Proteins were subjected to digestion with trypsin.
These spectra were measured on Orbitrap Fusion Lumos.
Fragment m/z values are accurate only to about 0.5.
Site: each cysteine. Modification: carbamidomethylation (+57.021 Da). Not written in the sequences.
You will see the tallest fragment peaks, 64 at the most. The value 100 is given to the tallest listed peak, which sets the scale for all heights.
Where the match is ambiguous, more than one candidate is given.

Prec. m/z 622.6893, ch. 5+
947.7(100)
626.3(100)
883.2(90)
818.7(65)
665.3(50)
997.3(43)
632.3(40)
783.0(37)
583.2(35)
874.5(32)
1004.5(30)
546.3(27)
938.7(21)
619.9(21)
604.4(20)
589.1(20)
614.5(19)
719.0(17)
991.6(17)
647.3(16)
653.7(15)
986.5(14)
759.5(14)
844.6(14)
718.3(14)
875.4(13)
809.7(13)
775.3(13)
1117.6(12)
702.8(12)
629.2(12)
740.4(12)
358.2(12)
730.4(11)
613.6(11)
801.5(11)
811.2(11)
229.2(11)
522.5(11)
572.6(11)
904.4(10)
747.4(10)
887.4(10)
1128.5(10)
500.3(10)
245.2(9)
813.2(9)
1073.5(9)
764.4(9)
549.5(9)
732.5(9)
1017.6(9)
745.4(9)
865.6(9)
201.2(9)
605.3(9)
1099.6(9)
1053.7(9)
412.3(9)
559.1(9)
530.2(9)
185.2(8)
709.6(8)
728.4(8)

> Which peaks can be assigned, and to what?
947.7 [y(16)++], 883.2 [y(15)++], 818.7 [y(14)++], 665.3 [y(17)+++], 997.3 [y(17)++], 632.3 [y(16)+++], 783.0 [y(13)++], 1004.5 [b(9) or y(26)+++], 604.4 [y(10)++], 589.1 [y(15)+++], 647.3 [b(6)], 986.5 [b(9)-H2O], 1117.6 [b(10)], 629.2 [b(6)-H2O], 522.5 [y(13)+++], 747.4 [y(6)-NH3], 1073.5 [b(19)++], 764.4 [y(6)], 549.5 [y(4)], 1053.7 [y(18)++], 412.3 [y(3)]

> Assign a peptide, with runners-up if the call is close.
VDDTSELDELVEEAEEVRSEASQHHQK, probability 99%

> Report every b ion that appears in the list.
b6, b10 and b19.

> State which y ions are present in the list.
y3, y4, y6, y10, y13, y14, y15, y16, y17 and y18.

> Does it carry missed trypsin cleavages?
1 skipped, after R18.